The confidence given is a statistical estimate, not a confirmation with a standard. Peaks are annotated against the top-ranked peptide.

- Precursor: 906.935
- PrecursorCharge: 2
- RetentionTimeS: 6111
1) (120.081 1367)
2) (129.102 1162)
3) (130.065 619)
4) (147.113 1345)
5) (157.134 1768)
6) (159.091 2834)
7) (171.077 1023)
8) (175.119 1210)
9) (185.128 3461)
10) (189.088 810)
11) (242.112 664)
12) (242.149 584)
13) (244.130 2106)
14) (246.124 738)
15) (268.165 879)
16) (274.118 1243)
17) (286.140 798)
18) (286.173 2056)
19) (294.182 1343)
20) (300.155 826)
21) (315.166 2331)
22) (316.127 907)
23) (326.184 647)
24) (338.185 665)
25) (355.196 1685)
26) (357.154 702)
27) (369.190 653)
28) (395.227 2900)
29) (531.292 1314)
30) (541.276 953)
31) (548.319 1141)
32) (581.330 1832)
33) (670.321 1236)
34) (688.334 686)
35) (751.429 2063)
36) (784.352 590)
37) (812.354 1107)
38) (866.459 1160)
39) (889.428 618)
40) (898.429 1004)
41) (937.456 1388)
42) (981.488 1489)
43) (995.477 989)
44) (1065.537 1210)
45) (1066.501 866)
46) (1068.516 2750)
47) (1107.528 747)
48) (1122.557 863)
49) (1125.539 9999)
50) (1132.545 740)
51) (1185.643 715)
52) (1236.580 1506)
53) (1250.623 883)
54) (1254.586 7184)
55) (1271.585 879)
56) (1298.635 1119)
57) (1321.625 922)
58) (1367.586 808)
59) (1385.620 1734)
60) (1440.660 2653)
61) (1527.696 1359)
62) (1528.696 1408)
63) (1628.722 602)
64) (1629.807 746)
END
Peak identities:
mz,ion
147.113,y1+
294.182,y2+
395.227,y3+
581.330,y5+
751.429,y7+
866.459,y8+
981.488,y9+
1068.516,y10+
1125.539,y11+
1254.586,y12+
1440.660,y13+
1527.696,y14+
1628.722,y15+
185.128,b2+
286.173,b3+
688.334,b6+
129.102,y1-H2O+
1107.528,y11-H2O+
1236.580,y12-H2O+
268.165,b3-H2O+
355.196,b4-H2O+
541.276,b5-H2O+
670.321,b6-H2O+
157.134,a2+
898.429,precursor-NH3++
171.077,int TS-H2O
189.088,int TS
246.124,int SW-CO
274.118,int SW
286.140,int DGL
316.127,int WE
120.081,immonium F
159.091,immonium W
1528.696,y14+ isotope
Best candidate: LATSWEGSDDGLSVTFK 99%
PTMs: none; Molecular formula: C80H121N19O29; Monoisotopic mass: 1811.8578 Da; Share of listed intensity explained: 69%; Cleavages seen: 13 of 16

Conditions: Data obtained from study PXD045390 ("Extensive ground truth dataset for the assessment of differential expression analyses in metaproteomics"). The peptides result from digestion with trypsin. Mass spectrometer Orbitrap Exploris 480, fragmentation HCD.